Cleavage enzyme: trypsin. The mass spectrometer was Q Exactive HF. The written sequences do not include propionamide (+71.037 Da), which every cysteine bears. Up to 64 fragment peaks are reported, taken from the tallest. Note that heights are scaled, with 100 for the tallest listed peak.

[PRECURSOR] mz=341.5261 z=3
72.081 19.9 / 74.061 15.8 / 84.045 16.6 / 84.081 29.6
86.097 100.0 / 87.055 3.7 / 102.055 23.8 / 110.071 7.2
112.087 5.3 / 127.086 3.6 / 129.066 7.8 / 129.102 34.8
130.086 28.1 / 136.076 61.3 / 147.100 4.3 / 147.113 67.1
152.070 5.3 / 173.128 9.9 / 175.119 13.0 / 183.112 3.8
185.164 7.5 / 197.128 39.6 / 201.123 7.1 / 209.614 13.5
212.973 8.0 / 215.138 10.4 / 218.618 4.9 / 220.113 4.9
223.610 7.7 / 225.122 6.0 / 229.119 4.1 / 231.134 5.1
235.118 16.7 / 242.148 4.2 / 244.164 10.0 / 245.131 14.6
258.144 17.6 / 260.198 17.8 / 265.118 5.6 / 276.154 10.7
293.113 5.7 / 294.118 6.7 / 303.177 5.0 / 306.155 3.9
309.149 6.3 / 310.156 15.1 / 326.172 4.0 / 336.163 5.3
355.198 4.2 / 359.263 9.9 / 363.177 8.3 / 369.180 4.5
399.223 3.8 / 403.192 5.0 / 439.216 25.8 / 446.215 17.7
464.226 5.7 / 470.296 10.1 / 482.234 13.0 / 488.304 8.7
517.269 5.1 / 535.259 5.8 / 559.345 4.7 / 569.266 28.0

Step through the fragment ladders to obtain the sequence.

The precursor appears at m/z 341.5261 with charge 3+; its neutral mass is 1021.556 Da.

y ions, from the C-terminus, starting at water plus a proton (19.018):
y1 147.113: +128.095 = K
y2 260.198: +113.085 = L/I
y3 359.263: +99.065 = V
y4 488.304: +129.041 = E
y5 559.345: +71.041 = A
From the last y ion to the intact peptide (MH+): 463.22 = an unassigned stretch

The b series is read from the N-terminus and starts from a proton (1.007):
b2 235.118: +234.111 = a gap, perhaps A + Y, or F + S, or H + P
b3 306.155: +71.037 = A
b4 363.177: +57.022 = G
b5 464.226: +101.049 = T
b6 535.259: +71.033 = A

That gives <234.111>AGTAEVLK; these steps do not settle the rest. L stands for leucine or isoleucine, which have the same mass.

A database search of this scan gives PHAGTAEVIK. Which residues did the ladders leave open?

PH weighs 234.112, for the gap of 234.111.
Total: 1021.556 Da calculated, 1021.556 Da from the precursor.

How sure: confident, 99%
Peaks accounted for:
147.113 y1
74.061 y1 2+
260.198 y2
359.263 y3
488.304 y4
559.345 y5
235.118 b2
306.155 b3
363.177 b4
464.226 b5
535.259 b6
129.102 y1-H2O
130.086 y1-NH3
470.296 y4-H2O
446.215 b5-H2O
223.610 b5-H2O 2+
72.081 Imm-V
84.045 Imm-E-H2O
84.081 Imm-K-NH3
86.097 Imm-L/I
102.055 Imm-E
110.071 Imm-H